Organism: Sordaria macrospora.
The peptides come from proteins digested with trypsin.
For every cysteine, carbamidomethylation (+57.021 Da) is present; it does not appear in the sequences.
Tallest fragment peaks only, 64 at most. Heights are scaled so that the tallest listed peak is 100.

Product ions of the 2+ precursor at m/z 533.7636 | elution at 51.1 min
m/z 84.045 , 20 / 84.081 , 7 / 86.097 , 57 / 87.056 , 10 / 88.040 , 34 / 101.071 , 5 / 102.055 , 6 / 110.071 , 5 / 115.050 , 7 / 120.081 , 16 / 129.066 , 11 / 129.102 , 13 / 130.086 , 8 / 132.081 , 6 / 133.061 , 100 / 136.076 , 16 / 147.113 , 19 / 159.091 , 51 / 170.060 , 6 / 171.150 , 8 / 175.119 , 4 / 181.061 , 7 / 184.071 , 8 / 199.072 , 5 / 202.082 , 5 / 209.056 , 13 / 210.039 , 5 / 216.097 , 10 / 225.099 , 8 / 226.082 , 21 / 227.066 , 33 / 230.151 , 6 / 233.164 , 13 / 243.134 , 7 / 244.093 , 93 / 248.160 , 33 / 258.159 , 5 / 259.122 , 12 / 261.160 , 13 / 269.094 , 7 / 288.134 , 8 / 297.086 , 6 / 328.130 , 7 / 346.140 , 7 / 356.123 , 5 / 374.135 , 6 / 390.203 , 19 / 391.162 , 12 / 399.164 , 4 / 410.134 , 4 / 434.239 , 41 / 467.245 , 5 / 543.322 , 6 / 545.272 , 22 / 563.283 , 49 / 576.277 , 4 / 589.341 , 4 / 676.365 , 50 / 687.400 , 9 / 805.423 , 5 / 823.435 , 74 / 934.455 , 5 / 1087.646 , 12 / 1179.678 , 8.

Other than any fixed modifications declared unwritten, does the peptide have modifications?
Nope.

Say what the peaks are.
147.113,y1 +K
248.160,y2 +T
434.239,y3 +W
563.283,y4 +E
676.365,y5 +I
823.435,y6 +F
244.093,b2 +DQ
391.162,b3 +F
129.102,y1-H2O
130.086,y1-NH3
230.151,y2-H2O
545.272,y4-H2O
805.423,y6-H2O
467.245,y7-H2O++
226.082,b2-H2O
227.066,b2-NH3
374.135,b3-NH3
88.040,a1
216.097,a2
233.164,int. FI-CO
243.134,int. IE
261.160,int. FI
288.134,int. WT
390.203,int. FIE
576.277,int. FIEW
84.045,E-H2O immonium
84.081,K-NH3 immonium
86.097,L/I immonium
101.071,Q immonium
102.055,E immonium
120.081,F immonium
159.091,W immonium

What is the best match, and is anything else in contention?
#1 DQFIEWTK: firm